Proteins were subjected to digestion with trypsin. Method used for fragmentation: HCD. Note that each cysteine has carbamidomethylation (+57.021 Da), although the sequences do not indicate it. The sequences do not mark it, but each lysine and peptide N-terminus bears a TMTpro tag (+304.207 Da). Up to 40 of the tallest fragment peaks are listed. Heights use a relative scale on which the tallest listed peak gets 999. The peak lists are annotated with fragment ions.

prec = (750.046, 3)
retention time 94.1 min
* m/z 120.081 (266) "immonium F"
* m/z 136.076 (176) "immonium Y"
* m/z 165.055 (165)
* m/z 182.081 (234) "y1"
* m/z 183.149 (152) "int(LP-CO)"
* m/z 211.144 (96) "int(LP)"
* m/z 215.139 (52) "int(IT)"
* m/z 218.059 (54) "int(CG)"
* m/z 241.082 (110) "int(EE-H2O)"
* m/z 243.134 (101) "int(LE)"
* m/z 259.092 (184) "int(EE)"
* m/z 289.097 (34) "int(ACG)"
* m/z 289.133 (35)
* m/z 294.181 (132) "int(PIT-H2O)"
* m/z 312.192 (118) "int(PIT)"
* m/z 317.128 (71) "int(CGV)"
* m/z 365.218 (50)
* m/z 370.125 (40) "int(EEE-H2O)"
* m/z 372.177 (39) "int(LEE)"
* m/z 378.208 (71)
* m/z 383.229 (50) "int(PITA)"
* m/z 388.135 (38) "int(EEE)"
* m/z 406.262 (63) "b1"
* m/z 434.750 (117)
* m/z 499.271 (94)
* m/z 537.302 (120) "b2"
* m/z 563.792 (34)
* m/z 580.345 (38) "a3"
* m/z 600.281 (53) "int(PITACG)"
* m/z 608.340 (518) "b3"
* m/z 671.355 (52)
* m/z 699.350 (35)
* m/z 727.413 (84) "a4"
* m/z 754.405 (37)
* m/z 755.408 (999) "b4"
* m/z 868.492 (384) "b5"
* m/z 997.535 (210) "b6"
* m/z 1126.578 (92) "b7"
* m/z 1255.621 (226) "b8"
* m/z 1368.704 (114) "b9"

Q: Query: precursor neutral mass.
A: 2247.116 Da, obtained as 3 × (m/z − 1.00728).

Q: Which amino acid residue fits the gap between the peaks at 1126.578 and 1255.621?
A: The spacing of 129.043 matches glutamate (E), whose residue mass is 129.043.

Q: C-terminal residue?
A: Residue: tyrosine (Y).

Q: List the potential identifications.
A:
- TMAFLEEELPITACGVY | 99%

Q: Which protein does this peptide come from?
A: Pregnancy zone protein (Pzp, Q61838, Mus musculus), residues 236 to 252.

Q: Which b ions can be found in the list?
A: b1, b2, b3, b4, b5, b6, b7, b8 and b9.

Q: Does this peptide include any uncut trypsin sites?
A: Zero.

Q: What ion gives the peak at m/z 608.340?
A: The peak at m/z 608.340 is assigned to b3, which represents the first 3 residues (TMA), charge 1+.